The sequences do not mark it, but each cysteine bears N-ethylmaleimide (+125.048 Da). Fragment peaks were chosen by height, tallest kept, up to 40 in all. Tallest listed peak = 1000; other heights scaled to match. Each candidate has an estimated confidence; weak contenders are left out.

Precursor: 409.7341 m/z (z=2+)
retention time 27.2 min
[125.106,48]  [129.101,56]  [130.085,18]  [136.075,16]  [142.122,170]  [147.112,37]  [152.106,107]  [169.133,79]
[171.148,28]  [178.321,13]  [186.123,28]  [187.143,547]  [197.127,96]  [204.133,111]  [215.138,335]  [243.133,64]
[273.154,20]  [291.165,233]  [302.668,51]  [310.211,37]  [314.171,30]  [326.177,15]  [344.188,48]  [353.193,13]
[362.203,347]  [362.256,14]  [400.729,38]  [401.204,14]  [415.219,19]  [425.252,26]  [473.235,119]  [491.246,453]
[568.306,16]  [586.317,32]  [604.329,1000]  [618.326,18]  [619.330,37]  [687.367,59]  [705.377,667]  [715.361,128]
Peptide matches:
1. LTIEASGK: 99%
Modified residues: none; Monoisotopic mass: 817.4545 Da; Error: -1.1 ppm; Share of listed intensity explained: 86%; Backbone bonds with an ion: 7 of 7; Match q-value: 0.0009; Observed mass: 817.454 Da; Order taken from the database: none
Annotated peaks:
[125.106,48](?)  [129.101,56](y1-H2O+)  [130.085,18](y1-NH3+)  [136.075,16](?)  [142.122,170](?)  [147.112,37](y1+)  [152.106,107](?)  [169.133,79](?)
[171.148,28](?)  [178.321,13](?)  [186.123,28](y2-H2O+)  [187.143,547](a2+)  [197.127,96](b2-H2O+)  [204.133,111](y2+)  [215.138,335](b2+)  [243.133,64](internal IE)
[273.154,20](y3-H2O+)  [291.165,233](y3+)  [302.668,51](y6++)  [310.211,37](b3-H2O+)  [314.171,30](internal IEA)  [326.177,15](?)  [344.188,48](y4-H2O+)  [353.193,13](y7++)
[362.203,347](y4+)  [362.256,14](?)  [400.729,38](precursor-H2O++)  [401.204,14](internal IEAS)  [415.219,19](internal TIEA)  [425.252,26](?)  [473.235,119](y5-H2O+)  [491.246,453](y5+)
[568.306,16](?)  [586.317,32](y6-H2O+)  [604.329,1000](y6+)  [618.326,18](?)  [619.330,37](?)  [687.367,59](y7-H2O+)  [705.377,667](y7+)  [715.361,128](?)

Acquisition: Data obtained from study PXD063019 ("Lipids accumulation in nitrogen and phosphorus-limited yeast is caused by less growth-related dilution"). The study covers Yarrowia lipolytica and Rhodotorula toruloides. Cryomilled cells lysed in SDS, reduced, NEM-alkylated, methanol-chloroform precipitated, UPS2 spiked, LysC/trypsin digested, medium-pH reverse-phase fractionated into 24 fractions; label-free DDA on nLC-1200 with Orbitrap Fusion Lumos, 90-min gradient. Experimental condition: strain: IFO0880; material: cells; method: label-free data-dependent acquisition, Orbitrap Fusion Lumos. Proteins were cut into peptides with trypsin. The technique used to fragment the peptides was HCD.